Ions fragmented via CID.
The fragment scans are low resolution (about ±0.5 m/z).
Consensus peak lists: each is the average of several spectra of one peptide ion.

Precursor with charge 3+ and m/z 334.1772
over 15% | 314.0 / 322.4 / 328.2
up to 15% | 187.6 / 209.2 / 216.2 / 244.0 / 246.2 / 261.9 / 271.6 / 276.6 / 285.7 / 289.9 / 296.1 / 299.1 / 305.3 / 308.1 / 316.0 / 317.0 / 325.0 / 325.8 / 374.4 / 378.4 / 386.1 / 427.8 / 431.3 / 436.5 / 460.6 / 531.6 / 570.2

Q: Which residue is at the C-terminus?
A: Arginine, i.e. R.

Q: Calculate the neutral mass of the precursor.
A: Neutral mass = 3 × (m/z − 1.00728) = 999.510 Da.

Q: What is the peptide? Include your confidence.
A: KGAEPSGGAAR - 0.99

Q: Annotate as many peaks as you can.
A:
  246.2 y2
  431.3 y5
  216.2 y5++
  386.1 b4
  570.2 b6
  285.7 b6++
  314.0 b7++
  328.2 parent-H2O+++

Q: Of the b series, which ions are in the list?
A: b4, b6 and b7.

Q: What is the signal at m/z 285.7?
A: The ion b6++ accounts for m/z 285.7: the first 6 residues (KGAEPS), charge 2+.

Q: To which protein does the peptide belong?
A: Ubiquitin-conjugating enzyme E2 C (UBE2C, O00762), residues 18 to 28.

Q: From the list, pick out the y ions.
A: y2 and y5.